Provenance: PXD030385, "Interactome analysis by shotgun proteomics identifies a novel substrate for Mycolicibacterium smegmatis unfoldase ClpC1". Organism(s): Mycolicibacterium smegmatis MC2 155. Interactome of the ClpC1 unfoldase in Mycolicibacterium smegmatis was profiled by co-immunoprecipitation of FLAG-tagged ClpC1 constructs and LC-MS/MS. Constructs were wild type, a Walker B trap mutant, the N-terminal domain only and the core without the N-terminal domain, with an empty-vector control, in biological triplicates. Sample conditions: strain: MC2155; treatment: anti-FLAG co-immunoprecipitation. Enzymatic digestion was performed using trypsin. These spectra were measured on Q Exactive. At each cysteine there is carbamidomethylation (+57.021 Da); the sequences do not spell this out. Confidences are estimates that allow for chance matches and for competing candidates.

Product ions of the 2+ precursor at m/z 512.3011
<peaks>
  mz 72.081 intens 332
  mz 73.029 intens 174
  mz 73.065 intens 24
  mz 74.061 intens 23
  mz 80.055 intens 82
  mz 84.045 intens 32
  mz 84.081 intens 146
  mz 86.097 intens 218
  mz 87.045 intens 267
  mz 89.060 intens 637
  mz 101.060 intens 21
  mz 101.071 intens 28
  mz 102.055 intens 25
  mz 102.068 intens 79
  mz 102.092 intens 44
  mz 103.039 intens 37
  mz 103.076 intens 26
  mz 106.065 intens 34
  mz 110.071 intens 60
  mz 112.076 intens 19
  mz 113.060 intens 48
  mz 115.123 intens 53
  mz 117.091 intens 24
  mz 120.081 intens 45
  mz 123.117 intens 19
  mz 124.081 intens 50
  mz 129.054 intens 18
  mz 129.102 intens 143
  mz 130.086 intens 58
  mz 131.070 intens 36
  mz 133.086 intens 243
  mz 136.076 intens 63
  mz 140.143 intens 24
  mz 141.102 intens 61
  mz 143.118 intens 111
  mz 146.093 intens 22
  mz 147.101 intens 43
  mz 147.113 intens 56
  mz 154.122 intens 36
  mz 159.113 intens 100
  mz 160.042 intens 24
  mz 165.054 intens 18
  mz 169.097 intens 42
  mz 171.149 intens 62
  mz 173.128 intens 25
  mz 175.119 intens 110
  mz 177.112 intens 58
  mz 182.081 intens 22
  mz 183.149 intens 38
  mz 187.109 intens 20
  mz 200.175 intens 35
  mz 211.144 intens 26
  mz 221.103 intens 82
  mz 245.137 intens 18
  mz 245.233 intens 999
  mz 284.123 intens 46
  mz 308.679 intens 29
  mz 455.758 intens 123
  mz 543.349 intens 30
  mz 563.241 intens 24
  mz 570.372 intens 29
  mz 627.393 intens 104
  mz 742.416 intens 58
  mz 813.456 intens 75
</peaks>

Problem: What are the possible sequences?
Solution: LPADGPAVKR (99%)

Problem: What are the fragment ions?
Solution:
- 72.081: V immonium
- 84.081: K-NH3 immonium
- 86.097: L/I immonium
- 175.119: y1
- 183.149: a2
- 211.144: b2
- 455.758: y9++
- 570.372: y5
- 627.393: y6
- 742.416: y7
- 813.456: y8